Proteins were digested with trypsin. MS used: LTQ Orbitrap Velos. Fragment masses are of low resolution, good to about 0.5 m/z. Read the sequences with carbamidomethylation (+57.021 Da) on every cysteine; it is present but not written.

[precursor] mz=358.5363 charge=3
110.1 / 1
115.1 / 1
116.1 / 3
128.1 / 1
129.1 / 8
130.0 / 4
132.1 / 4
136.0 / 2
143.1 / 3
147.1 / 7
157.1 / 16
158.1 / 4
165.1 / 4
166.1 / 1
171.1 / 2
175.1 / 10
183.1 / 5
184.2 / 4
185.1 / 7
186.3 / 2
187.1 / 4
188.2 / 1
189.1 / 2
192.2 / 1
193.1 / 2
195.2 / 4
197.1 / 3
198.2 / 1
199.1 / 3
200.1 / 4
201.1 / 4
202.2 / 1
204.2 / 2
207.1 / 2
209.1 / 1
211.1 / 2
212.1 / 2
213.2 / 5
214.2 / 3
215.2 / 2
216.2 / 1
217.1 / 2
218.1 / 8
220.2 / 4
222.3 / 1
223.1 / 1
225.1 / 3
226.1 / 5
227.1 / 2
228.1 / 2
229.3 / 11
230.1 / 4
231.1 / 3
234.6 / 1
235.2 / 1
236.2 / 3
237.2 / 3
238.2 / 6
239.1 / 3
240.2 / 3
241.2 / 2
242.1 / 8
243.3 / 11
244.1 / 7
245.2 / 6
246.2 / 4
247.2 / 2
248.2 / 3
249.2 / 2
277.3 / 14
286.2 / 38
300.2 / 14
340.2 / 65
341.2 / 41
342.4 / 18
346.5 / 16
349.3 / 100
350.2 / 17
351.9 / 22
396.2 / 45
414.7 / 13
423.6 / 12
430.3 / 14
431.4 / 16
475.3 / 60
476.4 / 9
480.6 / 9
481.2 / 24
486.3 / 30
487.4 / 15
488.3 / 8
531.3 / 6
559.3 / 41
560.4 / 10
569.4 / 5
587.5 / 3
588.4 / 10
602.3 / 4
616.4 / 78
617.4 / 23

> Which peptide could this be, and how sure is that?
REEAIEKAK
Assignment confidence: confident

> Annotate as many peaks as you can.
- y1, 147.1
- y2, 218.1
- y4-H2O++, 229.3
- b2, 286.2
- b5++, 300.2
- y4, 475.3
- y4 iso1, 476.4
- b4, 486.3
- y5, 588.4

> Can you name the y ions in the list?
y1, y2, y4 and y5.

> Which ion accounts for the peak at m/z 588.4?
The ion y5 accounts for m/z 588.4: the last 5 residues (IEKAK), charge 1+.